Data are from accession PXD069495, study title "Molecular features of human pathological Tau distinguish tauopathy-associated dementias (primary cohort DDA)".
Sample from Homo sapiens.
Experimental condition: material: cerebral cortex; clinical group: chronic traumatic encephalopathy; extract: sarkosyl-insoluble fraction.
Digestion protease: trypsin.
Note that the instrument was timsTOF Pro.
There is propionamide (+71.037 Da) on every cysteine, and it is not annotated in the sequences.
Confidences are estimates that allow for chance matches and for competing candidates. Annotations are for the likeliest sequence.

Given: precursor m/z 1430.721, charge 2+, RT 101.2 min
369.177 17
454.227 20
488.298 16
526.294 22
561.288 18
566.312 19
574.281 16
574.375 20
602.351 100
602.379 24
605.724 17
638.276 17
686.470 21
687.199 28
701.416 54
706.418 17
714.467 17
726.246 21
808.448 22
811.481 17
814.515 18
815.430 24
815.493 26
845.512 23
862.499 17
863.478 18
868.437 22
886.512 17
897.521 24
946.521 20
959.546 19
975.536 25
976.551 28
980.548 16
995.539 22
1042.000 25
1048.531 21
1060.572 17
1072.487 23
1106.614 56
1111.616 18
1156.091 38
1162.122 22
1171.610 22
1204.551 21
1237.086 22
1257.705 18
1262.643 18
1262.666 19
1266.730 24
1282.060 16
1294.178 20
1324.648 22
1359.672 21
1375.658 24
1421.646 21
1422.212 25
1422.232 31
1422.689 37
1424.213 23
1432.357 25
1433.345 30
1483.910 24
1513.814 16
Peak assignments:
602.35,y5
701.42,y6 +V
814.52,y7 +L
1060.57,y9 +DM
1324.65,y23^2+
975.54,b8
1422.21,prec-NH3^2+
Leading candidate: LVQFLLM[+15.9949]NPANDGGQWDMLVNIVEK
Estimated confidence: 65%
Close rivals: LVQFLLMNPANDGGQWDM[+15.9949]LVNIVEK (confidence 20%)
Protein: Bleomycin hydrolase (BLMH, Q13867) | Organism: Homo sapiens | Measured neutral mass: 2859.427 Da